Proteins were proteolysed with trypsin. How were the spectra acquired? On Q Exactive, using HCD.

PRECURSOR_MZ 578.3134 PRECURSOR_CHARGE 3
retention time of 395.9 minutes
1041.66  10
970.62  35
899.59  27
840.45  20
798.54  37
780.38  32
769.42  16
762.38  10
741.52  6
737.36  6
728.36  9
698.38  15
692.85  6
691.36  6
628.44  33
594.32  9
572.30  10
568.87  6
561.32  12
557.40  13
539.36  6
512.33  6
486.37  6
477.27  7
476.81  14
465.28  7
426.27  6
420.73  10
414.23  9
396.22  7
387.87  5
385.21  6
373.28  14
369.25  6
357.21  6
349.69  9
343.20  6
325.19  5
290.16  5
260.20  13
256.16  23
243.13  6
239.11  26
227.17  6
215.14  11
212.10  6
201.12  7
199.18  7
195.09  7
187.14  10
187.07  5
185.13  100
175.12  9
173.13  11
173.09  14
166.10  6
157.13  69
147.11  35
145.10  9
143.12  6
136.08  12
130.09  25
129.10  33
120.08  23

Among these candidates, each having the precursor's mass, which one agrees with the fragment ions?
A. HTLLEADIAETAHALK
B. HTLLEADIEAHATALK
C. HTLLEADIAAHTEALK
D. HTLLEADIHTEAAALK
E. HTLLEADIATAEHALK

Choose C, HTLLEADIAAHTEALK. The b and y ion matches total 13 for A, 11 for B, 16 for C, 11 for D and 13 for E.

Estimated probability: 99%
Peak annotations: y1-H2O = 129.10, y1-NH3 = 130.09, y1 = 147.11, b2 = 239.11, internal IAA = 256.16, y2 = 260.20, y6++ = 349.69, y7++ = 385.21, y8++ = 420.73, b4 = 465.28, y9++ = 477.27, y5 = 561.32, p-H2O+++ = 572.30, b5 = 594.32, y13++ = 691.36, b13-H2O++ = 692.85, y6 = 698.38, b14-H2O++ = 728.36, b14++ = 737.36, b7-H2O = 762.38, y7 = 769.42, b7 = 780.38, y8 = 840.45